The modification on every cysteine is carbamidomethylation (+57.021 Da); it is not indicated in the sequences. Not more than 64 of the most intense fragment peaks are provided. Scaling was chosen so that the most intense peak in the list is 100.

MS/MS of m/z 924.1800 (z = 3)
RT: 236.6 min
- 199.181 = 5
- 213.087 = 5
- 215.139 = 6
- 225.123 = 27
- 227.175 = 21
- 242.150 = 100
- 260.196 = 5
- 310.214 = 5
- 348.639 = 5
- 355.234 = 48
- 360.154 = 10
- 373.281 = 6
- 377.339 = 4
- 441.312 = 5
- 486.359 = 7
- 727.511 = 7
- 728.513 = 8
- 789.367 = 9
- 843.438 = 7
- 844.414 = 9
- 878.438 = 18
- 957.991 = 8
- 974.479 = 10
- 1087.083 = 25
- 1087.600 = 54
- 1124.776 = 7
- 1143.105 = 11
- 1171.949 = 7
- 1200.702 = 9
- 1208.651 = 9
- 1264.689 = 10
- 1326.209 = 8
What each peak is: 260.196 y2 | 373.281 y3 | 727.511 y6 | 1087.083 y18++ | 1264.689 y21++ | 242.150 b2 | 355.234 b3 | 843.438 b14++ | 225.123 b2-NH3 | 199.181 LL-CO internal | 227.175 LL internal | 360.154 PFD internal | 728.513 y6 M+1
First choice: LQLLEPFDKWDGKDLEDLQILIK picked at isotope +1
Probability: 90%
Formula: C129H205N29O38
Theoretical neutral mass: 2768.5000 Da
Intensity explained: 59%
Cleavages seen: 7 of 22
Protein match: Aconitate hydratase, mitochondrial (ACO2, Q99798)
Protein positions: 565-587
Protein's organism: Homo sapiens
Residues the ladder does not order: L1-Q2, L4-E5, P6-D14, L15-D17, L18-I20, I22-K23

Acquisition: The sample was prepared from Homo sapiens. Sample details: material: colon mucosa biopsy (sigmoid); clinical group: ulcerative colitis (non-inflamed tissue); method: nanoLC C18, Q Exactive Plus, positive DDA, label-free. The protease here was trypsin. Note that fragmentation was by HCD.